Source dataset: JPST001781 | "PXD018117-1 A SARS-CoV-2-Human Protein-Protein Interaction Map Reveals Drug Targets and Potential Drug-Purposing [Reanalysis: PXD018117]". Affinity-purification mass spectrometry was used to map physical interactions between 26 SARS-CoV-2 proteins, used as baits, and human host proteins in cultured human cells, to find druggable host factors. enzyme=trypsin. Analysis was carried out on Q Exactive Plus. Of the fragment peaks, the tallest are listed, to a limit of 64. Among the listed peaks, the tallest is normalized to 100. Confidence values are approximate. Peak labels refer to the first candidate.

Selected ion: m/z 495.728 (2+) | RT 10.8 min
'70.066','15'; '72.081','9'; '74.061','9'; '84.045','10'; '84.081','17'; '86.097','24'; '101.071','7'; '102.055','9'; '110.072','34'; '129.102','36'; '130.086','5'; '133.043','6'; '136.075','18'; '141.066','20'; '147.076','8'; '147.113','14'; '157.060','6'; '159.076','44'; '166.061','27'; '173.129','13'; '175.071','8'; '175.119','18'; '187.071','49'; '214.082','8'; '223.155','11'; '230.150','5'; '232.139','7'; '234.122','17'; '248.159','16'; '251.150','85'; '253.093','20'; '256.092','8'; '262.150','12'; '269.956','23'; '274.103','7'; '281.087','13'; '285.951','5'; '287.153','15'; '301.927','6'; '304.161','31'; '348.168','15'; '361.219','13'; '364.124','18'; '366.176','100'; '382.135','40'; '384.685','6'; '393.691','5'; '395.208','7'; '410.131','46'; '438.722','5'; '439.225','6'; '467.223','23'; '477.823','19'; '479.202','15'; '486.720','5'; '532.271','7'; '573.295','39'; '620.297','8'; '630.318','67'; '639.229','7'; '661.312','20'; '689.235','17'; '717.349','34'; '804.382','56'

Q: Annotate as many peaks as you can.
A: 175.119: y1, 262.150: y2, 361.219: y3, 573.295: y5, 287.153: y5²⁺, 630.318: y6, 717.349: y7, 804.382: y8, 187.071: b2, 274.103: b3, 393.691: y8-H2O²⁺, 256.092: b3-H2O, 159.076: a2, 486.720: precursor-H2O²⁺, 70.066: imm(P), 72.081: imm(V), 84.045: imm(E-H2O), 102.055: imm(E)

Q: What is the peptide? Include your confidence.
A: GESSGPDVSR
Match confidence: 0.99

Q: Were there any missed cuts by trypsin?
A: Count: 0.

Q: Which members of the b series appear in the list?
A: b2 and b3.

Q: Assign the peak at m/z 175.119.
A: m/z 175.119 represents y1, namely the last residue (R), charge 1+.

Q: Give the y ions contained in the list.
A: y1, y2, y3, y5, y6, y7 and y8.